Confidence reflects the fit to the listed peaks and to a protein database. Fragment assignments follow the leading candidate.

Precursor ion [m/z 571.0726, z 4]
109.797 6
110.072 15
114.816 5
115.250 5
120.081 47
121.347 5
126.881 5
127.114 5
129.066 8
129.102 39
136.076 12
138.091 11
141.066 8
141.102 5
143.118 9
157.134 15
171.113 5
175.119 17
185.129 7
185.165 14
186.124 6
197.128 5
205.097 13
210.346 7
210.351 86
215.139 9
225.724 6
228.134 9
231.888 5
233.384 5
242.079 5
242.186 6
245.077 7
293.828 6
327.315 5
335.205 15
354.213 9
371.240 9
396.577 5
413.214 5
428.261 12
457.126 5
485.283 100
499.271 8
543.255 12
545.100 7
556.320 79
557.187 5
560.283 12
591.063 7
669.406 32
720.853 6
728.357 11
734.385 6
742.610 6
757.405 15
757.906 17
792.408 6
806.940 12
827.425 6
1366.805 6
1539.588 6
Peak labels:
  175.119 y(1) +R
  371.240 y(3) +PV
  186.124 y(3)++
  428.261 y(4) +G
  485.283 y(5) +G
  556.320 y(6) +A
  669.406 y(7) +I
  335.205 y(7)++
  205.097 b(2) +FG
  560.283 b(6)
  757.405 b(16)++
  806.940 b(17)++ +V
  354.213 y(3)-NH3
  543.255 b(6)-NH3
  129.066 internal GA
  157.134 internal IA-CO
  185.129 internal IA
  197.128 internal PV
  228.134 internal NI
  242.186 internal LK
  120.081 imm F
  757.906 b(16)++ M+1
Possible identities:
  FGAGNILLKPASEGTGVIAGGPVR 90%
Mods: none
Molecular formula: C102H169N29O30
Theoretical neutral mass: 2280.2590 Da
Intensity explained: 54%
Bonds covered: 9 of 23
From protein: Small ribosomal subunit protein uS5 (rpsE, P21467)
Position in protein: 89-112
Neutral mass: 2280.261 Da
Order not fixed by the main ion series: F1-G2, A3-I6, L7-G16, P22-V23

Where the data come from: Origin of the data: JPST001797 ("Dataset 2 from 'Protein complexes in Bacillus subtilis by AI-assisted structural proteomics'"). Origin (species): Bacillus subtilis subsp. subtilis str. 168. The sample: strain: 168; material: cell debris (insoluble fraction); treatment: in-cell crosslinking with DSSO; fraction: SCX 14. The protein sample was treated with trypsin for digestion. MS used: Q Exactive HF.